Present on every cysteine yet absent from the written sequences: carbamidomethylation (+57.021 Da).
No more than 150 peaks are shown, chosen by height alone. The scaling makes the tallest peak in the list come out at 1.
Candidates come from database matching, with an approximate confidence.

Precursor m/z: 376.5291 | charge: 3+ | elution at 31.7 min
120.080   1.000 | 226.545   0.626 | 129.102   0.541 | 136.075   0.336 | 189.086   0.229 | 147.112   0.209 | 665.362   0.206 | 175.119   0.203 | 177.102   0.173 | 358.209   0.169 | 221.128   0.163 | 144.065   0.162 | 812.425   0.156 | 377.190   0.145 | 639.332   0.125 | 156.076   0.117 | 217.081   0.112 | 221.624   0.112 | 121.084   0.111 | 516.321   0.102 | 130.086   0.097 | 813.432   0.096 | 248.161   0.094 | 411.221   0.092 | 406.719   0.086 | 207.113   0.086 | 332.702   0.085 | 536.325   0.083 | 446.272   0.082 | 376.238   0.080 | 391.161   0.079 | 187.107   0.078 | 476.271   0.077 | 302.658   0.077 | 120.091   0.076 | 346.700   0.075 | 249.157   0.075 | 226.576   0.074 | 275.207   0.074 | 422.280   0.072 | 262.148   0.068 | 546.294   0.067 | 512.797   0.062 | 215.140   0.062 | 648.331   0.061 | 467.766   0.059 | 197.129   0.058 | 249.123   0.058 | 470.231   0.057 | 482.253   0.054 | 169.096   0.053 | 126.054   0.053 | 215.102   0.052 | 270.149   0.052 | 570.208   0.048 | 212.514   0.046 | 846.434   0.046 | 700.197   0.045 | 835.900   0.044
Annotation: 147.112 y1, 275.207 y2, 422.280 y3, 536.325 y4, 665.362 y5, 812.425 y6, 406.719 y6++, 215.102 b2, 129.102 y1-H2O, 130.086 y1-NH3, 648.331 y5-NH3, 187.107 a2, 391.161 internal FEN, 120.080 immonium F, 121.084 immonium F isotope, 813.432 y6 isotope
Assignment: VDTFENFKK 0.99
Modified residues: none
Bond coverage: 7 of 8
Source protein: PpiC domain-containing protein (CBS1_04910, A0ABX5QSI1)
Location: 293-301
Protein's organism: Fervidobacterium changbaicum
Order not fixed by the main ion series: V1-D2

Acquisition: The sample was obtained from Fervidobacterium changbaicum. Recorded for this sample: strain: CBS-1; genome: CP026721. The enzyme used for digestion was trypsin. The peptides were measured on Orbitrap Exploris 480.